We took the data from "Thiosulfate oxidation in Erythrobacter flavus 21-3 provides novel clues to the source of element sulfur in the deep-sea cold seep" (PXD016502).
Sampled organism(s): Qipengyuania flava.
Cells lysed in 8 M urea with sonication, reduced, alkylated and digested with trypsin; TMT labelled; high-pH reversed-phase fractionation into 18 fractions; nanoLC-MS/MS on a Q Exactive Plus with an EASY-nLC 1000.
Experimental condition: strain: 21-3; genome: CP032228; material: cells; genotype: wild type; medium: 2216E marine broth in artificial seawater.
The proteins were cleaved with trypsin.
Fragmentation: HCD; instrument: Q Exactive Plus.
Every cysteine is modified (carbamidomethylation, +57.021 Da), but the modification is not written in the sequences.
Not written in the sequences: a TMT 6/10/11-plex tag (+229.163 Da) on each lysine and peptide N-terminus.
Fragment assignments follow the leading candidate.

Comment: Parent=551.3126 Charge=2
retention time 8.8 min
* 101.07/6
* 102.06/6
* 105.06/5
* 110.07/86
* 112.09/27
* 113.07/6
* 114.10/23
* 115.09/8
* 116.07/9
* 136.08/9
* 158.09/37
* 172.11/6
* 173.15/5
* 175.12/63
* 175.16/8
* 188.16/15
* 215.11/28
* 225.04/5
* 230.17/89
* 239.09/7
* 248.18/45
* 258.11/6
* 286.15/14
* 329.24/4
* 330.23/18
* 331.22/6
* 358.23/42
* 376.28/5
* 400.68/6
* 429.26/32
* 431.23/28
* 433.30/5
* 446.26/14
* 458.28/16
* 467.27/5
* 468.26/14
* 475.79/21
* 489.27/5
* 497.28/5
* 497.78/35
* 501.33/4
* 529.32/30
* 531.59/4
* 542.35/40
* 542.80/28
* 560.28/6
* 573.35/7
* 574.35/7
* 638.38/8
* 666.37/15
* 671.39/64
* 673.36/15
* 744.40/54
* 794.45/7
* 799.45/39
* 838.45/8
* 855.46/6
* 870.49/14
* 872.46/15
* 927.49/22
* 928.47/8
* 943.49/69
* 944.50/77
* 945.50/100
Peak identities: y1 (175.12), y4 (431.23), y5 (560.28), y6 (673.36), y7 (744.40), b1 (358.23), b2 (429.26), b3 (542.35), b4 (671.39), b5 (799.45), b6 (870.49), y1-NH3 (158.09), y2-NH3 (215.11), y3-NH3 (286.15), a1 (330.23), parent-NH3++ (542.80), Imm-Q (101.07), Imm-E (102.06), Imm-R-NH3 (112.09), intact tag (230.17)
Proposed sequence: QALEQAGR - 0.99
PTMs: only the fixed ones
Molecular formula: C43[13C]4H81N14[15N]O15
Precursor error: -3.1 ppm
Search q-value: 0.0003
Precursor neutral mass: 1100.611 Da